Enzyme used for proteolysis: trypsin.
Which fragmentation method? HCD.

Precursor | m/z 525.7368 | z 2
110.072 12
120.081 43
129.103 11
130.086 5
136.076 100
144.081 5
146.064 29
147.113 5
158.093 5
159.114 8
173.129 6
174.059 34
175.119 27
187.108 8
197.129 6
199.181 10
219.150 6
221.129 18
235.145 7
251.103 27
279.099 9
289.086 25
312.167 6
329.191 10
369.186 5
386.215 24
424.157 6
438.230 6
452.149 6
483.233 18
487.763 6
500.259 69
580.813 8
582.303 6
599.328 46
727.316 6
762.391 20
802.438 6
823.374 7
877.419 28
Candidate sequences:
1. (ac)-MDYVNGPGR - 0.99
Modifications: acetylation on the N-terminus; Theoretical neutral mass: 1049.4600 Da; Mass error: -0.9 ppm; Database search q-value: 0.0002; Precursor neutral mass: 1049.459 Da; Order not shown by the fragments: P7-G8
Peak assignments:
imm Y: 136.076
y(5): 500.259
y(6): 599.328
b(1): 174.059
a(1): 146.064
y(8): 877.419
int. DY-CO: 251.103
y(1): 175.119
b(2): 289.086
y(4): 386.215
y(7): 762.391
y(5)-NH3: 483.233
y(3): 329.191
int. DY: 279.099
a(3): 424.157
y(3)-NH3: 312.167
b(3): 452.149
y(6)-NH3: 582.303
y(1)-NH3: 158.093
y(4)-NH3: 369.186